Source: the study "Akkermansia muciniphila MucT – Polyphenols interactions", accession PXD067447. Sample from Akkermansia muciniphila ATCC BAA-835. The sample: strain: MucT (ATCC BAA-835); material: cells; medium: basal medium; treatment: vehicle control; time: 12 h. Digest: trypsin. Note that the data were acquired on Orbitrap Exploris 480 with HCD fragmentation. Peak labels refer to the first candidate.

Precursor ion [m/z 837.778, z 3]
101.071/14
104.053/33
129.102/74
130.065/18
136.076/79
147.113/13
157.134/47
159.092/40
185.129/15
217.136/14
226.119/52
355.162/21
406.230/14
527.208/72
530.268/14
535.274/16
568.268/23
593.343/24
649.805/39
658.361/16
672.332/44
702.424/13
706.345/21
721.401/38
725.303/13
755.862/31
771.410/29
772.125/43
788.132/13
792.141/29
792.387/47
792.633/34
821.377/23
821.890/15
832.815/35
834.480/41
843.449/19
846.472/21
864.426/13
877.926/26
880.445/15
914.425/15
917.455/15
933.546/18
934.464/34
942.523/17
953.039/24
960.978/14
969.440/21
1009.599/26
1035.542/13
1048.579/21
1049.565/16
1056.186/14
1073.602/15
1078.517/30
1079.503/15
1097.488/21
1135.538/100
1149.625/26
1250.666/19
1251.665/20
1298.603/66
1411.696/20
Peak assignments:
593.34	y5
721.40	y6
834.48	y7
933.55	y8
1048.58	y9
1149.63	y10
1250.67	y11
846.47	b7
101.07	Imm-Q
136.08	Imm-Y
159.09	Imm-W
1251.67	y11 iso1
Proposed sequence: YQKVVDIWTQTTDVIQAALYR (highly likely)
Formula: C115H179N29O34; Theoretical neutral mass: 2510.3169 Da; Explained intensity: 20%; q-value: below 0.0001; Measured neutral mass: 2510.312 Da
Probable second peptide in the scan: ALPQEGDPTLMQKIGDMILYGGSYVHETASK [z=4] - y1 147.11, b2 185.13, y4 406.23, y5 535.27, y6 672.33, y8 934.46, y10 1078.52, y11 1135.54, y12 1298.60